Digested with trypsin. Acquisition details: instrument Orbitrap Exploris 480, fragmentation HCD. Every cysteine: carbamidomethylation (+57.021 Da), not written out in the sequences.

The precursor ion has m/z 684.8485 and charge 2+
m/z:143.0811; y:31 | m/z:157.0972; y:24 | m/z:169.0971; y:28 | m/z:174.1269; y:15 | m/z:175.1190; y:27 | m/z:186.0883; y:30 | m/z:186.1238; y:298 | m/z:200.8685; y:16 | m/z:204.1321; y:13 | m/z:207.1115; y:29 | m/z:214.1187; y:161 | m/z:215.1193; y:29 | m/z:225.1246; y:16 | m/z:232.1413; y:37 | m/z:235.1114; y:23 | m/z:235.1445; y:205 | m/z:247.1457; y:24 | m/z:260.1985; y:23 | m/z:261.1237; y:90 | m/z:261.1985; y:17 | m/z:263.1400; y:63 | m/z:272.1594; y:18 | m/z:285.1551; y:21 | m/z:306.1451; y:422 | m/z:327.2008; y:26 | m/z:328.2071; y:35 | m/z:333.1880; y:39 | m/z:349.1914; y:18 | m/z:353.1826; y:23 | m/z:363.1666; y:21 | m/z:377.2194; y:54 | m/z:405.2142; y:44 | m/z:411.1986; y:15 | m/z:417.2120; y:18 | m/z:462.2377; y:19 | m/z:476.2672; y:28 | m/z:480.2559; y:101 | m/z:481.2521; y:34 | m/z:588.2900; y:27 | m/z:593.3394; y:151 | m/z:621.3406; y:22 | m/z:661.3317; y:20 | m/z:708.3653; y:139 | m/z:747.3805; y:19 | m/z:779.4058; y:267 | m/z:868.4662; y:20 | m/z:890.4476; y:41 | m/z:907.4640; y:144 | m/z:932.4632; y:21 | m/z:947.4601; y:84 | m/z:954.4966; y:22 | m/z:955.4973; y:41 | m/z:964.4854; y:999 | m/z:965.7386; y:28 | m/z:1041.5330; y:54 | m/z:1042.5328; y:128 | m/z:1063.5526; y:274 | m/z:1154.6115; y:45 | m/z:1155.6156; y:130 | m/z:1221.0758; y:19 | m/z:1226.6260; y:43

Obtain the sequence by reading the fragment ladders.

The precursor sits at m/z 684.8485 with charge 2+, so the neutral mass is 1367.682 Da.

y ions: C-terminus first, starting mass water plus a proton (19.018):
y1 175.1190: +156.1012 = R
y2 232.1413: +57.0223 = G
y3 333.1880: +101.0467 = T
y4 480.2559: +147.0679 = F
y5 593.3394: +113.0835 = L/I
y6 708.3653: +115.0259 = D
y7 779.4058: +71.0405 = A
y8 907.4640: +128.0582 = Q
y9 964.4854: +57.0214 = G
y10 1063.5526: +99.0672 = V
y11 1226.6260: +163.0734 = Y
MH+ - last y ion: 142.06 = a gap consistent with A + A

b series, reading in from the N-terminus, initial value a proton (1.007):
b2 143.0811: +142.0738 = a gap consistent with A + A
b3 306.1451: +163.0640 = Y
b4 405.2142: +99.0691 = V
b5 462.2377: +57.0235 = G
b7 661.3317: +199.0940 = possibly A + Q (order not shown)

Sequence with mass gaps: <gap 142.0738>YVGQADLFTGR. L stands for leucine or isoleucine, which have the same mass.

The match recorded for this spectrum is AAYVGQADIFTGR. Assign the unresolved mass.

AA accounts for the 142.0738 gap (calc. 142.074).
The peptide's calculated mass is 1367.683 Da.

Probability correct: 99%
Interpreted peaks:
143.0811	b2
157.0972	internal-VG
175.1190	y1
186.0883	internal-GQ
232.1413	y2
235.1445	internal-YV-CO
263.1400	internal-YV
285.1551	internal-VGQ
306.1451	b3
333.1880	y3
377.2194	a4
405.2142	b4
462.2377	b5
480.2559	y4
593.3394	y5
661.3317	b7
708.3653	y6
779.4058	y7
907.4640	y8
947.4601	y9-NH3
964.4854	y9
1063.5526	y10
1226.6260	y11